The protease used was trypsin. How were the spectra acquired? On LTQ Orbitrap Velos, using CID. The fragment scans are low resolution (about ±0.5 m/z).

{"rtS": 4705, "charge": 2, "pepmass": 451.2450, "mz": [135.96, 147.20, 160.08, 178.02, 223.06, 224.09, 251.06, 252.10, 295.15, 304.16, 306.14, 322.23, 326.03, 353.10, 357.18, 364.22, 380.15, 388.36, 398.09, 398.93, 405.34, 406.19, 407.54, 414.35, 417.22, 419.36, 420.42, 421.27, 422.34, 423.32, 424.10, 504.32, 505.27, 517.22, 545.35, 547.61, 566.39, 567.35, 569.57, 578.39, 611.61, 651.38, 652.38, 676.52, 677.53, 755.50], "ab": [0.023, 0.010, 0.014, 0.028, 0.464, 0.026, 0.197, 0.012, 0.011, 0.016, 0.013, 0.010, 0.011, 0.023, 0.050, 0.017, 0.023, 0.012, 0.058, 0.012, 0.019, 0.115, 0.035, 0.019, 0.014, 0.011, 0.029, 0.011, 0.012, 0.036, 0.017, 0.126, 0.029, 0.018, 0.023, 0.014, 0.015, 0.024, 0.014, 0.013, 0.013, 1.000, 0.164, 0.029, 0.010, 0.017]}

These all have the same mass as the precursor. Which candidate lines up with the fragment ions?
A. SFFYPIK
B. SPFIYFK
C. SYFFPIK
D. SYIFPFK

Pick C, SYFFPIK. The b and y ion matches total 5 for A, 3 for B, 10 for C and 7 for D.

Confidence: confident
Ion assignments: Y immonium = 135.96; a2 = 223.06; b2 = 251.06; y3 = 357.18; b3-H2O = 380.15; b3 = 398.09; b3 M+1 = 398.93; y4 = 504.32; y4 M+1 = 505.27; b4 = 545.35; y5 = 651.38; y5 M+1 = 652.38